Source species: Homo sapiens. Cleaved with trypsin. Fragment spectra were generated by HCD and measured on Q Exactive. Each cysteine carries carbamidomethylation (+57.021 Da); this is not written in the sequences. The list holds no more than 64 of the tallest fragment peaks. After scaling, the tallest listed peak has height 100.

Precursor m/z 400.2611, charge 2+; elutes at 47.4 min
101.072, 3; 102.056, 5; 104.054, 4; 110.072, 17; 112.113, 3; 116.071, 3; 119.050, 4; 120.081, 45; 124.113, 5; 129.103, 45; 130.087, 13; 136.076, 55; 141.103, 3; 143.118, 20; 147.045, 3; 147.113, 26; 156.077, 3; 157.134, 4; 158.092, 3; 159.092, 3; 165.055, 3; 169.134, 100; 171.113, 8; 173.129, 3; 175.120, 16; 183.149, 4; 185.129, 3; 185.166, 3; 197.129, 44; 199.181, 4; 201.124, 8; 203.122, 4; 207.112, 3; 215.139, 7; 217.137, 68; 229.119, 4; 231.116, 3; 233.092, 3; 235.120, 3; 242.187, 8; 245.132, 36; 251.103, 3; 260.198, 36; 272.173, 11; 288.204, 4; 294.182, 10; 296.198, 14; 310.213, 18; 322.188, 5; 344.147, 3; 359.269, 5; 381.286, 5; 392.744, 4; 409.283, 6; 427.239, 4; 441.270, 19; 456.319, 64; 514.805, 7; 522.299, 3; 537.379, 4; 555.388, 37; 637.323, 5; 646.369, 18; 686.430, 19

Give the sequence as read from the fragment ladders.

Precursor record: m/z 400.2611 | charge 2+ | neutral mass 798.508 Da.

We read the y series from the C-terminus, starting from water plus a proton (19.018):
y1 147.113: +128.095 = K
y2 260.198: +113.085 = L/I
y3 359.269: +99.071 = V
y4 456.319: +97.050 = P
y5 555.388: +99.069 = V
Step from the final y ion to the whole peptide (MH+): 244.13 = a gap consistent with F + P, or L/I + M

Sequence with mass gaps: {244.13}VPVLK. Read L as L or I.

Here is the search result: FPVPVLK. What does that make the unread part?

244.13: FP, 244.121 by calculation
Calculated mass 798.500 Da; observed 798.508 Da.

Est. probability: 0.98
Marked peaks:
120.081,Imm-F
129.103,y1-18
130.087,y1-17
147.113,y1
217.137,a2
242.187,y2-18
245.132,b2
260.198,y2
294.182,internal PVP
296.198,internal VPV
310.213,internal PVL
359.269,y3
409.283,internal VPVL
456.319,y4
555.388,y5